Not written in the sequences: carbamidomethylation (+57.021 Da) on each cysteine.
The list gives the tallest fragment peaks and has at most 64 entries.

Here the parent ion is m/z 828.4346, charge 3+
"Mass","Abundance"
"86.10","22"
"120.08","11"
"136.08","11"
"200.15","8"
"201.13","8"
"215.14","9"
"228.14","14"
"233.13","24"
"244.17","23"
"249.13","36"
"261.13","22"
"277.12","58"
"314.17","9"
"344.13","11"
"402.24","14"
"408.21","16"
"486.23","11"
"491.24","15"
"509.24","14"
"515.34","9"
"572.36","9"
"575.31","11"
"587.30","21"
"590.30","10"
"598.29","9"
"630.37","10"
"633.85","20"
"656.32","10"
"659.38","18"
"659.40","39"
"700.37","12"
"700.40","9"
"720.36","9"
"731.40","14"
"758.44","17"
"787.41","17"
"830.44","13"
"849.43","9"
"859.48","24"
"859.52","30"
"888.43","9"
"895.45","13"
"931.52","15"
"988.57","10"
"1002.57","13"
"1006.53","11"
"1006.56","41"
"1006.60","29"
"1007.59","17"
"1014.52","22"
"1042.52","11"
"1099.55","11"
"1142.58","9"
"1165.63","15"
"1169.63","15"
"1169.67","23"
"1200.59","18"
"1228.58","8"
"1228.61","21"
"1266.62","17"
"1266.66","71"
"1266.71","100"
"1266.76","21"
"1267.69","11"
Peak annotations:
ion	m/z
y3 +QVR	402.24
y5 +LD	630.37
y6 +T	731.40
y8 +TV	931.52
y9 +A	1002.57
y10 +Y	1165.63
y14^2+	787.41
b5	486.23
y11-NH3^2+	656.32
immonium L/I	86.10
immonium Y	136.08
Top hit: ALDEGIPITSASYYATVTLDQVR
Confidence in the match: 90%
Close rivals: none
Mods: none; Error: +9.2 ppm; Share of listed intensity explained: 13%; Source protein: Queuosine 5'-phosphate N-glycosylase/hydrolase (QNG1, Q5T6V5); Location: 109-131; Organism: Homo sapiens; Measured neutral mass: 2482.282 Da; Stretches of unproven order: A1-G5, I6-T9, S10-Y13, T16-V17, L19-D20, Q21-R23

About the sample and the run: Species: Homo sapiens. Experimental condition: strain: 585A1 induced pluripotent stem cell line; material: cells. Protein digestion was performed with trypsin. Instrument | TripleTOF 5600.